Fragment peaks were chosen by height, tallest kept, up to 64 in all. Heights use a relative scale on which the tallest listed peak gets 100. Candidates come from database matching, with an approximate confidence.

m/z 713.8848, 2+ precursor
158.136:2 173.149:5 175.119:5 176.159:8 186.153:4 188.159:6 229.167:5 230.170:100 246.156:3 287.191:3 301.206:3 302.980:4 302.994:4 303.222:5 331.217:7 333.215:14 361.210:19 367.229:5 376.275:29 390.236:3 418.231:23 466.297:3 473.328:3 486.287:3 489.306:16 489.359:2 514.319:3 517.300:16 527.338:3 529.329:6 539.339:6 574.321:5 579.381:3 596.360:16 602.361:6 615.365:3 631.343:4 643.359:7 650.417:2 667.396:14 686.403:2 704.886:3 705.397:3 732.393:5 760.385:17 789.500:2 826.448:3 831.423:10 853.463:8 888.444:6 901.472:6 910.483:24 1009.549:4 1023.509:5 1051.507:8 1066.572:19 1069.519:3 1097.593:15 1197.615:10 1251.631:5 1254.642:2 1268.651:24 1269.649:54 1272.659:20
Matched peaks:
m/z 376.275: y1
m/z 539.339: y2
m/z 596.360: y3
m/z 667.396: y4
m/z 853.463: y6
m/z 910.483: y7
m/z 1009.549: y8
m/z 1066.572: y9
m/z 361.210: b1
m/z 418.231: b2
m/z 517.300: b3
m/z 574.321: b4
m/z 631.343: b5
m/z 760.385: b6
m/z 831.423: b7
m/z 888.444: b8
m/z 1051.507: b9
m/z 333.215: a1
m/z 390.236: a2
m/z 489.306: a3
m/z 732.393: a6
m/z 1023.509: a9
m/z 704.886: precursor-18(2+)
m/z 230.170: whole tag
Peptide candidates: {"[TMT6plex]-MGVGGEAGYK[TMT6plex]": "firm, 99%"}
Modifications: a TMT 6/10/11-plex tag on the N-terminus and a TMT 6/10/11-plex tag on K10
Molecular formula: C57[13C]8H105N13[15N]2O18S
Calculated monoisotopic mass: 1425.7692 Da
Share of listed intensity explained: 59%
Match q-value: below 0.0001
Protein: Immunoglobulin-like and fibronectin type III domain-containing protein 1 (A0A3Q2HDI2)
Precursor neutral mass: 1425.755 Da
Order not shown by the fragments: none
Likely also present: [TMT6plex]-TPVPSDIQVSR [z=2] - y1 175.119, b3 527.338, y5 602.361, b6 826.448, y8 901.472, y10 1097.593

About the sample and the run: Organism: Equus caballus. The sample: strain: Warmblood; material: gluteus medius muscle; mixed groups: myofibrillar myopathy and control horses in one TMT10 set; extract: RIPA buffer protein extract, tryptic peptides. Protein cleavage by trypsin. The experiment used Q Exactive HF as its mass spectrometer.